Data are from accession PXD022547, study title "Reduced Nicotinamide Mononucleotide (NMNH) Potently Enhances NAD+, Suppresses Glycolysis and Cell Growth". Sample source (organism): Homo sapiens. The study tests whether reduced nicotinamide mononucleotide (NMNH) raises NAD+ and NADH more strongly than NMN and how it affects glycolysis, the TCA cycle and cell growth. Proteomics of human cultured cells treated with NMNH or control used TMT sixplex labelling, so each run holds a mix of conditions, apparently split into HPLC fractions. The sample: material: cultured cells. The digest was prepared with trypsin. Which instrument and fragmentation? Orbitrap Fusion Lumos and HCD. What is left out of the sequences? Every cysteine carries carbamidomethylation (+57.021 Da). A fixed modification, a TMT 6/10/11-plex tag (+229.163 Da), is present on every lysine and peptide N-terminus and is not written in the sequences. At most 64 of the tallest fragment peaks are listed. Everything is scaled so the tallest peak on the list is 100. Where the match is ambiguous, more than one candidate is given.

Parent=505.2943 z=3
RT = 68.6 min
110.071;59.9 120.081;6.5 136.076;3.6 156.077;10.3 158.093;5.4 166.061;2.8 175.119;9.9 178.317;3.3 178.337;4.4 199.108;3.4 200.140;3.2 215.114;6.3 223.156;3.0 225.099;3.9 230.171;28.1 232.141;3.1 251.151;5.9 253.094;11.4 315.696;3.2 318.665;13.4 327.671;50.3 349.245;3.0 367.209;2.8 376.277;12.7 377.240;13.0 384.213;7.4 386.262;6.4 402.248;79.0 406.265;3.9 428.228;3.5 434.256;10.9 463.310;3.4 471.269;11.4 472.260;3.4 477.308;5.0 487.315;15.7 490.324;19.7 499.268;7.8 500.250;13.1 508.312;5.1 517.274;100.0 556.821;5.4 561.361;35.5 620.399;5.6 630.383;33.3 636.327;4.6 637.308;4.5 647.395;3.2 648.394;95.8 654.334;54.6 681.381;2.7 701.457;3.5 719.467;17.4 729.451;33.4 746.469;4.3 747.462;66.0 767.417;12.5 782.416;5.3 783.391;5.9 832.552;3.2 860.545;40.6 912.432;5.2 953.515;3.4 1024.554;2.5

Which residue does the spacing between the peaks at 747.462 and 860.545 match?
Observed 113.083, residue mass 113.084, matched to leucine or isoleucine (L/I).

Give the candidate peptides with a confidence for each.
FLASVLHN(deam)GLGR
Estimated probability: 99%

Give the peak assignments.
* 110.071 = immonium H
* 120.081 = immonium F
* 158.093 = y1-NH3
* 175.119 = y1
* 215.114 = y2-NH3
* 223.156 = int(LH-CO)
* 225.099 = int(HN(deam)-CO)
* 230.171 = intact tag
* 232.141 = y2
* 251.151 = int(LH)
* 253.094 = int(HN(deam))
* 327.671 = y6++
* 349.245 = a1
* 377.240 = b1
* 384.213 = y7++
* 402.248 = y4
* 490.324 = b2
* 500.250 = y5-NH3
* 517.274 = y5
* 556.821 = b8++
* 561.361 = b3
* 620.399 = a4
* 630.383 = b4-H2O
* 637.308 = y6-NH3
* 648.394 = b4
* 654.334 = y6
* 719.467 = a5
* 729.451 = b5-H2O
* 747.462 = b5
* 767.417 = y7
* 832.552 = a6
* 860.545 = b6
* 953.515 = y9
* 1024.554 = y10

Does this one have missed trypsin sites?
Zero.

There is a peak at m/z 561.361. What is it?
What appears at m/z 561.361 is b3, namely the first 3 residues (FLA), charge 1+.